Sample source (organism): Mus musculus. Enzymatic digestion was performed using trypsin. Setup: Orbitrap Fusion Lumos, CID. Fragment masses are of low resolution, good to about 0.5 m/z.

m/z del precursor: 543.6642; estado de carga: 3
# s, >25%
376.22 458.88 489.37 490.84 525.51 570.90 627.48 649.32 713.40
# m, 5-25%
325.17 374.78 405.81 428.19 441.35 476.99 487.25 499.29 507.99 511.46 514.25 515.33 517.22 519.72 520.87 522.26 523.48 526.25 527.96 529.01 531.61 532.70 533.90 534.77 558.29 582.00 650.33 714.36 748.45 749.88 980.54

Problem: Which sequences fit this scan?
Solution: [TMT6plex]-LSSPVPAVC[Carbamidomethyl]LK[TMT6plex] (confidence 99%)

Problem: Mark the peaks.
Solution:
| m/z | ion |
|---|---|
| 325.17 | y3^2 |
| 374.78 | y4^2 |
| 376.22 | y1 |
| 405.81 | b6^2 |
| 441.35 | b7^2 |
| 458.88 | y6^2 |
| 489.37 | y2 |
| 490.84 | b8^2 |
| 499.29 | b3-H2O |
| 517.22 | b3 |
| 570.90 | b9^2 |
| 627.48 | b10^2 |
| 649.32 | y3 |
| 650.33 | y3 13C |
| 713.40 | b5 |
| 714.36 | b5 13C |
| 748.45 | y4 |
| 980.54 | b8 |

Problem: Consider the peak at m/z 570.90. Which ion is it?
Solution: The peak at m/z 570.90 is the ion b9^2, which here means the first 9 residues (LSSPVPAVC), charge 2+.